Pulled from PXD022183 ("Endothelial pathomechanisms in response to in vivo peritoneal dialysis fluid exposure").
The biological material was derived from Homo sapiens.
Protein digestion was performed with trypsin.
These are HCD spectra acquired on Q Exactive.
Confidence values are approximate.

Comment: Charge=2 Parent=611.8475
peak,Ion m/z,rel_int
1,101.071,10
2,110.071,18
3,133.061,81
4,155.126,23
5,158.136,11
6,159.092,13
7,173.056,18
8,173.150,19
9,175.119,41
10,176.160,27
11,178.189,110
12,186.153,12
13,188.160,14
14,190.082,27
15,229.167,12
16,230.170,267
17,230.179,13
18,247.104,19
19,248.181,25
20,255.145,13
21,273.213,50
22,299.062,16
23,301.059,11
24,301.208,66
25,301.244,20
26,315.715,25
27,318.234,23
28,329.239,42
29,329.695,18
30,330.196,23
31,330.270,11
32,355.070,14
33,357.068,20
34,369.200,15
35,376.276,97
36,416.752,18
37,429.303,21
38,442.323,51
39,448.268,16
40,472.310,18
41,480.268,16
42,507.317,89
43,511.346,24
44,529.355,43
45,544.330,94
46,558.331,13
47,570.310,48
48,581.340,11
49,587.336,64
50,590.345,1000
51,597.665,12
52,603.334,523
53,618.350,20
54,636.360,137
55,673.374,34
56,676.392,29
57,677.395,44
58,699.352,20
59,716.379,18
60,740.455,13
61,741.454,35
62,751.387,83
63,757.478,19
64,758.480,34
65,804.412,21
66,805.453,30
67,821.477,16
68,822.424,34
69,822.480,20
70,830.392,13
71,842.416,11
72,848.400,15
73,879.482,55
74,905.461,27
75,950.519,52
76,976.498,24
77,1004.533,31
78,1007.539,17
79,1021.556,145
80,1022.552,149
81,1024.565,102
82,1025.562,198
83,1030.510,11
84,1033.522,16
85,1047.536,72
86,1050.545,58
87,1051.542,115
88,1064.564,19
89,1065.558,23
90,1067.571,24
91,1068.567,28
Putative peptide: (tmt)-AQSAEMK(tmt) (more likely than not)
Observed mass: 1221.680 Da
Assignments:
101.071: imm Q
230.170: intact tag
273.213: a1
301.208: b1
376.276: y1
507.317: y2
570.310: b4-NH3
587.336: b4
603.334: parent-NH3(2+)
618.350: y3-H2O
636.360: y3
699.352: b5-NH3
716.379: b5
830.392: b6-NH3
905.461: y6-NH3